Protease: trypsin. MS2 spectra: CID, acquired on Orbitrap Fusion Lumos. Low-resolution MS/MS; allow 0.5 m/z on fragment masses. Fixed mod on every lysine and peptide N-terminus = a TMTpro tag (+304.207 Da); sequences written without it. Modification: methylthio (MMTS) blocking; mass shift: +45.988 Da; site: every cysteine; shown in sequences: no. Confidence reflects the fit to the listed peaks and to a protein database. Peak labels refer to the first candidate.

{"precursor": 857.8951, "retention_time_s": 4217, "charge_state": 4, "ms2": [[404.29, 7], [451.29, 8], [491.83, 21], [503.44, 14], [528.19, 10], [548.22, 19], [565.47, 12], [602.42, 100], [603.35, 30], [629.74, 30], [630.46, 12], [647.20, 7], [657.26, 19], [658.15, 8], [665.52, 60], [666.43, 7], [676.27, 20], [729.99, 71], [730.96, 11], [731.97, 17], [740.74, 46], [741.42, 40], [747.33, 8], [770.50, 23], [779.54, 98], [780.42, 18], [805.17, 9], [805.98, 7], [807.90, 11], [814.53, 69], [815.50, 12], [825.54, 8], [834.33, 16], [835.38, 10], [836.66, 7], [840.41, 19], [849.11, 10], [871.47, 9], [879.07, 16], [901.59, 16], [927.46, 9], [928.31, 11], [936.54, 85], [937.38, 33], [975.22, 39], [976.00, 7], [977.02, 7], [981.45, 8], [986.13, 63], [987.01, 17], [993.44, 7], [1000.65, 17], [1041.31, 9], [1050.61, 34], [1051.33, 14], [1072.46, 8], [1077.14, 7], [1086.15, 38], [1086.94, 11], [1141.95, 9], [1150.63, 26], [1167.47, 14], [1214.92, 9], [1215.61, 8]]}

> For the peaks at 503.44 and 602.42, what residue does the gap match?
The interval measures 98.98 and matches valine (V), residue mass 99.07.

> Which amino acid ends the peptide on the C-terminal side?
Arginine (R).

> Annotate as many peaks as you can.
y4	548.22
y5	676.27
y6	747.33
y7	834.33
y8	981.45
y10	1167.47
y13^2	740.74
y14^2	814.53
y15^2	879.07
y16^2	936.54
y17^2	986.13
y18^2	1050.61
y19^2	1086.15
y20^2	1150.63
y21^2	1214.92
b1	404.29
b2	503.44
b3	602.42
b5	770.50
b6	871.47
b7	1000.65
b8^2	565.47
b10^2	665.52
b11^2	729.99
b12^2	779.54
b14^2	901.59
b15^2	975.22
y16-H2O^2	927.46
y19-H2O^2	1077.14
b3+i	603.35
y7+i	835.38

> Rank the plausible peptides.
VVVPATEEEAEVDEFPTDGEM(ox)SAQEEDR
Chance of being right: 0.99